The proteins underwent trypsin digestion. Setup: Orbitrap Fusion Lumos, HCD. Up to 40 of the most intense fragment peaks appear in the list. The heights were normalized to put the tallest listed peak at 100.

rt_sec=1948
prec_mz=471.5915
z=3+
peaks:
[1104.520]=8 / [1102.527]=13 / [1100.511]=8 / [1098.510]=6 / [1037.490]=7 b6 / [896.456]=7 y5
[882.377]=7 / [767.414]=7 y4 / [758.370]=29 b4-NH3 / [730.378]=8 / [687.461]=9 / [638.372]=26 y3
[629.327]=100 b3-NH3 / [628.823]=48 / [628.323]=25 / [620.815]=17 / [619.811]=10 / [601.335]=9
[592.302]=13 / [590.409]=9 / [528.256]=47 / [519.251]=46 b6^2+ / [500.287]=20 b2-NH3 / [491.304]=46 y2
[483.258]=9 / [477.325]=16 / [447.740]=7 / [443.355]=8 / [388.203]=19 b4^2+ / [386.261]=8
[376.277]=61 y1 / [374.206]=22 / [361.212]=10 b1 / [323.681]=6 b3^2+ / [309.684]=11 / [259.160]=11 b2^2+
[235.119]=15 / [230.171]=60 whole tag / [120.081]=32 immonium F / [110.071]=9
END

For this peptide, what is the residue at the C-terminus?
Lysine (K)

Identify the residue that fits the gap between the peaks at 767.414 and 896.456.
Observed 129.042, residue mass 129.043, matched to glutamate (E).

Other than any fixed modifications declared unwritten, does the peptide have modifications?
Yes (a TMT 6/10/11-plex tag on the N-terminus and a TMT 6/10/11-plex tag on K7).

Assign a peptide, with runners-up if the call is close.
{"(+229.16)-MREEFDK(+229.16)": "near certain"}

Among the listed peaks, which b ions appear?
b1, b2, b3, b4 and b6.

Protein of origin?
Cleavage and polyadenylation specificity factor subunit 5 (NUDT21, O43809), residues 67 to 73.

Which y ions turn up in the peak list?
y1, y2, y3, y4 and y5.